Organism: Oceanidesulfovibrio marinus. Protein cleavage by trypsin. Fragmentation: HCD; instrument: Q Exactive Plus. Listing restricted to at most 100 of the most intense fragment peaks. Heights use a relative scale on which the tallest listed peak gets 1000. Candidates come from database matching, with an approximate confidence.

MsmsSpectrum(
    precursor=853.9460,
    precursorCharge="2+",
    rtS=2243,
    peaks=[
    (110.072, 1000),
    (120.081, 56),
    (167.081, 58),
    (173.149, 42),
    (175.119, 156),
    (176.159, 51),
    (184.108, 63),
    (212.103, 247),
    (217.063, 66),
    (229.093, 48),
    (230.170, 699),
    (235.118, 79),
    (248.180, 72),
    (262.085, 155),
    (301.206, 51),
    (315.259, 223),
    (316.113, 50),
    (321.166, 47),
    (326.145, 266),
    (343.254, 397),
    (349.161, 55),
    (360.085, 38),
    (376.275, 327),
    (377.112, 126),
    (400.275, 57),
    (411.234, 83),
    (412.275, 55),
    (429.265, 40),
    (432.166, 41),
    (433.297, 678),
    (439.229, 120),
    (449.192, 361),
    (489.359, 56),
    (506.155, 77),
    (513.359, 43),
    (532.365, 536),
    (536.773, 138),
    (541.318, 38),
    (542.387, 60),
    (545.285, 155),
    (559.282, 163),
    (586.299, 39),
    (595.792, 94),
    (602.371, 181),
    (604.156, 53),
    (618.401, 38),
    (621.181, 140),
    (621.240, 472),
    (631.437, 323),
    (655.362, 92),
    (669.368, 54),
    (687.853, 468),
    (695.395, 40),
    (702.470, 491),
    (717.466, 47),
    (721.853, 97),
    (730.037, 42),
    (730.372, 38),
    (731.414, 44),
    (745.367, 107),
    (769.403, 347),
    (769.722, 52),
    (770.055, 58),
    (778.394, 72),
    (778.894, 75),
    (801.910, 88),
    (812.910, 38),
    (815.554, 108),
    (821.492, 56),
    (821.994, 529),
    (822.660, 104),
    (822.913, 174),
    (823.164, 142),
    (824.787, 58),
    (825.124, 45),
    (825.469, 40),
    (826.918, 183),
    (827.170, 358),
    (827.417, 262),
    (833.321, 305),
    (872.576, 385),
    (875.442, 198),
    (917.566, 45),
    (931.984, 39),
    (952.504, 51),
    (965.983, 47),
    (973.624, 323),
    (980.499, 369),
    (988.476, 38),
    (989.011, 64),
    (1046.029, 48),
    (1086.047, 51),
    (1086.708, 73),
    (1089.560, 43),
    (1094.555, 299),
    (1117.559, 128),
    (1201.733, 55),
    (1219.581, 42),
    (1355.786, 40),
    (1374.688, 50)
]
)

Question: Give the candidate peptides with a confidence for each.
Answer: M[+15.9949]NDEDLTGLAVVGK[+229.1629] - 99%

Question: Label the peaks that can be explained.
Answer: 230.170 (whole tag); 262.085 (b2); 360.085 (b3-17); 376.275 (y1); 377.112 (b3); 433.297 (y2); 506.155 (b4); 532.365 (y3); 604.156 (b5-17); 621.181 (b5); 631.437 (y4); 702.470 (y5); 815.554 (y6); 872.576 (y7); 973.624 (y8); 1086.708 (y9); 1201.733 (y10)

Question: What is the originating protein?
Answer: Acetoin utilization protein (DQK91_17245, A0A6P1ZGC8), residues 103 to 116.